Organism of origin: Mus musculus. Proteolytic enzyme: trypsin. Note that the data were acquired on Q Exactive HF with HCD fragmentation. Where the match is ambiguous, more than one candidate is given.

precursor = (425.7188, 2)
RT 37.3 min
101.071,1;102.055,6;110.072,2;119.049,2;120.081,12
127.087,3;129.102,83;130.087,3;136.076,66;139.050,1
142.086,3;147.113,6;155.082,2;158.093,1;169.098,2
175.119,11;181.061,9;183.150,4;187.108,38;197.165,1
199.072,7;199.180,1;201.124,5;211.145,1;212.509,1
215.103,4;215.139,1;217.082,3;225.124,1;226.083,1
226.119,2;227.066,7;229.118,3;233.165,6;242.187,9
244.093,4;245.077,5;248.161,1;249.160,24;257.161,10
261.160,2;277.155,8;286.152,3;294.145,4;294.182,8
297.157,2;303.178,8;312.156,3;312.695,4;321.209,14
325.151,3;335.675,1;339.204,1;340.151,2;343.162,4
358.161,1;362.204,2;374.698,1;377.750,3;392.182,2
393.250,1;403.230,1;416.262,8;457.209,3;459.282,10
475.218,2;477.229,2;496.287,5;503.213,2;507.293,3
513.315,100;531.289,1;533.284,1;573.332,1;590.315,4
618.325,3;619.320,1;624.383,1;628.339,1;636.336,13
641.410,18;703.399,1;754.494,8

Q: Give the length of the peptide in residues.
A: 7 residues long.

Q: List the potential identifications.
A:
#1 DVENVFK	fairly confident

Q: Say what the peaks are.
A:
m/z 102.055: imm. E
m/z 120.081: imm. F
m/z 129.102: y1-H2O
m/z 130.087: y1-NH3
m/z 147.113: y1
m/z 187.108: a2
m/z 215.103: b2
m/z 277.155: y2-NH3
m/z 294.182: y2
m/z 393.250: y3
m/z 507.293: y4
m/z 618.325: y5-H2O
m/z 636.336: y5
Probably mixed in: EDLYLKPIQR, 3+, precursor 425.58. Ions: y1 175.119, b2 245.077, y2 303.178, b3 358.161, y3 416.262, y4 513.315, y5 641.410, y6 754.494